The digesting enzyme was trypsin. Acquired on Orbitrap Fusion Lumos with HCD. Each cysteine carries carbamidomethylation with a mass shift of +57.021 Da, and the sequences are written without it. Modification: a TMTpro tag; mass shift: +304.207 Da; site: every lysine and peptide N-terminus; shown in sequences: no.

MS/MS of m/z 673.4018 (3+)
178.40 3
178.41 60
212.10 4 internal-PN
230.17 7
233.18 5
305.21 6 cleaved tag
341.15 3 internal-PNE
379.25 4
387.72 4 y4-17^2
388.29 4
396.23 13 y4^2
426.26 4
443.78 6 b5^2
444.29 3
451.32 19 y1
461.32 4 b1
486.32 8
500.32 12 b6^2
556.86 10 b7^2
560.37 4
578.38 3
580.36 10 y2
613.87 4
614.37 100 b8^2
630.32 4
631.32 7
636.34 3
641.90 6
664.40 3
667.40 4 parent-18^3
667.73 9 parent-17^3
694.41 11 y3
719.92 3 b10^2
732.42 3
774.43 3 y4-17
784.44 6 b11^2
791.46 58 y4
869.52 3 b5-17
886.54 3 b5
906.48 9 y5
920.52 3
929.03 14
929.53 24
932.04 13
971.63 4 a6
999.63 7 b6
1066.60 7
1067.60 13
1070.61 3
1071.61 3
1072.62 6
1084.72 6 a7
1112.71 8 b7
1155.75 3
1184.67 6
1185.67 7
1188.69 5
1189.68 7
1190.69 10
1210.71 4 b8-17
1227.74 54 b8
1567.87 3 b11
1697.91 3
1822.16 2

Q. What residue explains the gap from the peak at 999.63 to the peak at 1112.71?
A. Gap: 113.08 | Match: leucine or isoleucine (L/I) | Residue mass: 113.08

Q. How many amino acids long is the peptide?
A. The peptide is 12 residues long.

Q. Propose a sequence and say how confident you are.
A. RPQVTLLDPNEK (confidence 99%)